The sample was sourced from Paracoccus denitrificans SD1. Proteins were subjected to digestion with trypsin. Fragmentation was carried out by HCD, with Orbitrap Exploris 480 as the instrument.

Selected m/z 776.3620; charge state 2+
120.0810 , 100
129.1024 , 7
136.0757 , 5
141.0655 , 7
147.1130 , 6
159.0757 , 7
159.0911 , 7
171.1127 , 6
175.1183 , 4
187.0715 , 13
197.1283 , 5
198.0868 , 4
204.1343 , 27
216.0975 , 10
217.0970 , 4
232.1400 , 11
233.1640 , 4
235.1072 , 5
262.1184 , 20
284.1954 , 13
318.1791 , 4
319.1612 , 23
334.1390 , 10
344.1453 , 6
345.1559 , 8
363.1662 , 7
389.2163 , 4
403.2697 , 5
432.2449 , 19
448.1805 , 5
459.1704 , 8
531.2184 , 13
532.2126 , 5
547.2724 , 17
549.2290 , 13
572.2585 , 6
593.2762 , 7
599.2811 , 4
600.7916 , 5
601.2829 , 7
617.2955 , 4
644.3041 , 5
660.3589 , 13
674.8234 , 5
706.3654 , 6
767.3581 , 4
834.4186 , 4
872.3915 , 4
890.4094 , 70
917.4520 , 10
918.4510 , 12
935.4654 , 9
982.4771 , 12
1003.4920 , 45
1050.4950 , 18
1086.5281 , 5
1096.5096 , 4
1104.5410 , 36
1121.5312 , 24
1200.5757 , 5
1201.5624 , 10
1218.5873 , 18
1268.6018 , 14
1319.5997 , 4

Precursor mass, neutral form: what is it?
M = (m/z − 1.00728) × 2 = 1550.709 Da.

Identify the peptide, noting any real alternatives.
ADFNTIDDLDLDGK (very high)

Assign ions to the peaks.
120.0810 is imm(F), 129.1024 is y1-H2O+, 147.1130 is y1+, 159.0757 is a2+, 187.0715 is b2+, 198.0868 is int. NT-H2O, 204.1343 is y2+, 216.0975 is int. NT, 262.1184 is int. FN, 319.1612 is y3+, 334.1390 is b3+, 344.1453 is int. IDD, 345.1559 is int. FNT-H2O, 363.1662 is int. FNT, 432.2449 is y4+, 448.1805 is b4+, 459.1704 is int. DDLD, 531.2184 is b5-H2O+, 547.2724 is y5+, 549.2290 is b5+, 600.7916 is y11-H2O++, 601.2829 is y11-NH3++, 644.3041 is b6-H2O+, 660.3589 is y6+, 674.8234 is y12-NH3++, 767.3581 is parent-H2O++, 872.3915 is y8-H2O+, 890.4094 is y8+, 1003.4920 is y9+, 1086.5281 is y10-H2O+, 1104.5410 is y10+, 1200.5757 is y11-H2O+, 1201.5624 is y11-NH3+, 1218.5873 is y11+
Probable co-eluting peptide: LGLFADTQLSETEK (2+), giving 171.1127 is b2+, 284.1954 is b3+, 593.2762 is y5+, 706.3654 is y6+, 834.4186 is y7+, 935.4654 is y8+, 1050.4950 is y9+, 1121.5312 is y10+, 1268.6018 is y11+